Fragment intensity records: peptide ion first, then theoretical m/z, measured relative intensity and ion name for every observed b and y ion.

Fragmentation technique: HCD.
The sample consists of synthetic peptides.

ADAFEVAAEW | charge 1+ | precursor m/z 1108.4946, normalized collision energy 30
187.071 15 b2
205.097 29 y1
258.108 82 b3
334.140 41 y2
405.177 65 y3
476.214 21 y4
534.219 100 b5
575.282 13 y5
633.288 74 b6
704.325 59 y6
775.362 19 b8

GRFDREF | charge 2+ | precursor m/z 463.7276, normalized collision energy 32
166.086 58 y1
214.130 24 b2
316.667 48 b5(2+)
357.166 4 y5(2+)
381.188 33 b6(2+)
435.217 7 y6(2+)
451.230 45 y3
476.225 61 b4
566.257 44 y4
713.325 100 y5

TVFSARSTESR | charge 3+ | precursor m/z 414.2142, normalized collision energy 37
175.119 27 y1
201.123 16 b2
262.151 74 y2
368.191 3 y6(2+)
391.194 3 y3
403.709 7 y7(2+)
447.225 27 y8(2+)
490.246 3 b9(2+)
492.241 8 y4
506.261 2 b5
520.760 100 y9(2+)
570.294 10 y10(2+)
579.273 29 y5

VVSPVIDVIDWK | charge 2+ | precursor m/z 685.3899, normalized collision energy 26
147.113 4 y1
199.144 60 b2
286.176 32 b3
333.192 32 y2
383.229 2 b4
448.219 10 y3
482.297 2 b5
494.279 3 y8(2+)
542.805 84 y9(2+)
561.303 9 y4
586.322 100 y10(2+)
595.381 3 b6
660.372 9 y5
775.398 33 y6
888.483 43 y7
987.551 19 y8
1037.588 1 b10
1084.604 62 y9
1171.636 89 y10
1270.704 4 y11

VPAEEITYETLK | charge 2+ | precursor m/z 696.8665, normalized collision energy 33
147.113 17 y1
197.128 27 b2
260.197 10 y2
268.166 9 b3
361.245 19 y3
397.208 9 b4
490.287 11 y4
526.251 8 b5
639.335 3 b6
647.332 100 y11(2+)
653.350 16 y5
740.383 2 b7
754.398 42 y6
867.482 26 y7
903.446 2 b8
996.525 27 y8
1032.488 2 b9
1125.567 39 y9
1196.604 50 y10
1293.657 11 y11

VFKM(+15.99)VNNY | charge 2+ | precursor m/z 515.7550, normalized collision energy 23
182.081 96 y1
247.144 40 b2
296.124 28 y2
375.239 4 b3
410.167 16 y3
466.221 4 y7(2+)
522.274 12 b4
621.343 28 b5
656.271 8 y5
735.386 32 b6
784.366 100 y6
849.429 28 b7
931.434 32 y7

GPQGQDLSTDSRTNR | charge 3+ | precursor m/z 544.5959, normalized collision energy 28
155.081 11 b2
283.140 5 b3
317.175 22 y5(2+)
340.162 3 b4
425.212 2 y7(2+)
468.220 1 b5
468.728 10 y8(2+)
525.270 15 y9(2+)
582.784 21 y10(2+)
633.343 2 y5
646.813 12 y11(2+)
675.324 100 y12(2+)
739.353 32 y13(2+)
999.438 2 b10

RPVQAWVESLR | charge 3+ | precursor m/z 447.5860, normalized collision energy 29
175.119 14 y1
241.148 7 b4(2+)
254.161 10 b2
276.666 5 b5(2+)
288.203 4 y2
302.177 4 y5(2+)
353.230 15 b3
369.706 12 b6(2+)
375.235 30 y3
419.240 2 b7(2+)
481.288 28 b4
504.278 100 y4
552.325 83 b5
603.346 88 y5
738.405 41 b6
789.425 16 y6
837.473 4 b7
860.462 9 y7

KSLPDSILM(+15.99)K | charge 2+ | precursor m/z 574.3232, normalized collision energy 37
147.113 25 y1
216.134 17 b2
294.148 57 y2
329.218 30 b3
407.232 42 y3
410.218 23 y7(2+)
466.760 1 y8(2+)
520.316 7 y4
541.298 6 b5
607.348 22 y5
628.330 10 b6
722.375 13 y6
741.414 28 b7
819.428 100 y7
854.498 17 b8
932.512 14 y8
1001.534 4 b9
1019.544 22 y9

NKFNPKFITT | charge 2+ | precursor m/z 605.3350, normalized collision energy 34
120.066 49 y1
221.113 100 y2
243.145 71 b2
334.197 3 y3
365.206 6 b6(2+)
390.214 57 b3
438.740 22 b7(2+)
495.282 6 b8(2+)
504.257 38 b4
545.806 3 b9(2+)
548.313 6 y9(2+)
601.309 8 b5
609.361 7 y5
706.413 36 y6
729.404 14 b6
820.456 12 y7
876.473 12 b7
967.525 11 y8
989.557 14 b8
1090.604 3 b9

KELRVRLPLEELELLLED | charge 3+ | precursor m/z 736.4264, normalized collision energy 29
134.045 3 y1
263.087 9 y2
376.171 6 y3
617.885 1 b10(2+)
682.406 1 b11(2+)
738.948 2 b12(2+)
803.470 24 b13(2+)
860.012 58 b14(2+)
916.554 100 b15(2+)
973.096 52 b16(2+)
1037.617 2 b17(2+)